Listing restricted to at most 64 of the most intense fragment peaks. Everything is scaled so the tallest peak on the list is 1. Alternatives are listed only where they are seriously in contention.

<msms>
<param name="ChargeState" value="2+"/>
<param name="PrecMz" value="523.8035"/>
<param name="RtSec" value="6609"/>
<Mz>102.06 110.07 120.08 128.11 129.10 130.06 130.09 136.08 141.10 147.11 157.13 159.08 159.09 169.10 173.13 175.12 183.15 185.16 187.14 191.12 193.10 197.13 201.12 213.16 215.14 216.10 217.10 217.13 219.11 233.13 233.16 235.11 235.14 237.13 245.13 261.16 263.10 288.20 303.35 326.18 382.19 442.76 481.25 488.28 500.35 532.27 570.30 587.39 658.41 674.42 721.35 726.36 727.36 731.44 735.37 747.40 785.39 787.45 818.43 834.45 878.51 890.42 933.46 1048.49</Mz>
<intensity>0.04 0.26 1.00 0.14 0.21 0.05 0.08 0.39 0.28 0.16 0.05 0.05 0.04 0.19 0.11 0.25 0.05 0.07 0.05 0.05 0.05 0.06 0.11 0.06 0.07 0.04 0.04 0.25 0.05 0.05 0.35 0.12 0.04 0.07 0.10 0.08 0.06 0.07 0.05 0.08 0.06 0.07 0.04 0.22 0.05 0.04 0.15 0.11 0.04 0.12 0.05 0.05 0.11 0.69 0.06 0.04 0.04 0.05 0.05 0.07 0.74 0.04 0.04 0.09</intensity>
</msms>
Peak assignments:
y1 +R: 175.12
y2 +L: 288.20
y4 +VL: 500.35
y5 +S: 587.39
y6 +S: 674.42
y7 +G: 731.44
y8 +F: 878.51
y9++ +P: 488.28
b2 +AP: 169.10
a2: 141.10
internal VL-CO: 185.16
internal VL: 213.16
internal PF-CO: 217.13
internal PF: 245.13
immonium F: 120.08
Ranked matches:
- APFGSSVLLR, secure
Mods: none | Theoretical neutral mass: 1045.5920 Da | Intensity explained: 50% | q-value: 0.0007

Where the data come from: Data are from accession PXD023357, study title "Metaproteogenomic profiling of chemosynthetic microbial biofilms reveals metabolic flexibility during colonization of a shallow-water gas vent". The sample: organism: microbial mat metagenome (Epsilon- and Gammaproteobacteria); material: filamentous microbial biofilm; setting: shallow-water marine gas vent, about 3 m depth; extract: total protein, Laemmli buffer and urea, in-gel trypsin digest; method: label-free nanoLC-MS/MS, C18, Q Exactive HF, data-dependent acquisition. Digestion: trypsin.